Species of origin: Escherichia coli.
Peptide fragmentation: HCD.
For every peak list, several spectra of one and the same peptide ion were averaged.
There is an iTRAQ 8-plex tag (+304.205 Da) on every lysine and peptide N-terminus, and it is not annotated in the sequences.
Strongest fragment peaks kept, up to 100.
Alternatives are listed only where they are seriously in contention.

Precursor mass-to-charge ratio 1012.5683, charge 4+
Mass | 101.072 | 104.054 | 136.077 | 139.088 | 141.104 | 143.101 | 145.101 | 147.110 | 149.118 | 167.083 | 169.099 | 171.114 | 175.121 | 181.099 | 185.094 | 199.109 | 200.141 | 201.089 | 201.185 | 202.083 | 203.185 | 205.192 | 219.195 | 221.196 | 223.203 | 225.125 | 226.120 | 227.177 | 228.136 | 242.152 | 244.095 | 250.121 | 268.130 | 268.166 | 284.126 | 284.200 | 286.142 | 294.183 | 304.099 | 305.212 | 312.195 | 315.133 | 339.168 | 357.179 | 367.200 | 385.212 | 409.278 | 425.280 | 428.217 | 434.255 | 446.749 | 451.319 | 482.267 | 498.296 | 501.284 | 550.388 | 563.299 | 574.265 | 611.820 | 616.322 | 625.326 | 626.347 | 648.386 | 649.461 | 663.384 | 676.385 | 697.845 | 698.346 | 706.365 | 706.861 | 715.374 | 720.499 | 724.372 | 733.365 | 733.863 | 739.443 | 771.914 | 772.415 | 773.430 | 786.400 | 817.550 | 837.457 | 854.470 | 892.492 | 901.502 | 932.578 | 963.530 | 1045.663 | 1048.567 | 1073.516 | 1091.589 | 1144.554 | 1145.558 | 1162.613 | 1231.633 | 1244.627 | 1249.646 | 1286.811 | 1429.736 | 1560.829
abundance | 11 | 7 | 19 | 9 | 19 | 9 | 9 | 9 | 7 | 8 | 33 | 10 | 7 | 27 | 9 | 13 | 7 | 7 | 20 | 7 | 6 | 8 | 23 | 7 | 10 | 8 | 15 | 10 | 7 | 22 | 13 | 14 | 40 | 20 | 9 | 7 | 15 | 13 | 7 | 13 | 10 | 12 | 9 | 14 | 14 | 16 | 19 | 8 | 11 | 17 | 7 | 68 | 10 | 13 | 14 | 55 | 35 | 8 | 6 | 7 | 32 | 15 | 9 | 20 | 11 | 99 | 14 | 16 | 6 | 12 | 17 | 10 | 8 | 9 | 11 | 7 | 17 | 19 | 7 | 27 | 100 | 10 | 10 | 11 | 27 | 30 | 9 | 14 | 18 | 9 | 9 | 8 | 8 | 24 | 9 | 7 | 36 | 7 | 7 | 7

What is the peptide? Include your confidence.
EELPQFNSPTILLAENIYPSTVLQLDPAVVK (99%)

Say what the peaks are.
immonium Q = 101.072, immonium Y = 136.077, internal PA-CO = 141.104, internal SP-H2O = 167.083, internal PA = 169.099, internal AV = 171.114, internal PT-H2O = 181.099, internal SP = 185.094, internal PT = 199.109, internal NI-CO = 200.141, internal AE = 201.089, internal NS = 202.083, internal PQ = 226.120, internal IL = 227.177, internal NI = 228.136, internal LQ = 242.152, internal EN = 244.095, internal SPT-H2O = 268.130, internal PAV = 268.166, internal DPA = 284.126, internal SPT = 286.142, internal PTI-H2O = 294.183, cleaved tag = 305.212, internal PTI = 312.195, internal AEN = 315.133, internal ENI-H2O = 339.168, internal ENI = 357.179, internal PSTV = 385.212, y5^2+ = 409.278, internal PTIL = 425.280, internal LAEN = 428.217, b1 = 434.255, y1 = 451.319, internal PSTVL = 498.296, y2 = 550.388, b2 = 563.299, internal PQFNS = 574.265, internal PSTVLQ = 626.347, a3 = 648.386, y3 = 649.461, b3 = 676.385, y4 = 720.499, b4 = 773.430, y5 = 817.550, b5 = 901.502, y6 = 932.578, y7 = 1045.663, b6 = 1048.567, b7 = 1162.613, b8-H2O = 1231.633, b8 = 1249.646, y9 = 1286.811, b10-H2O = 1429.736, b11 = 1560.829

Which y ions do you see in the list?
y1, y2, y3, y4, y5, y6, y7 and y9.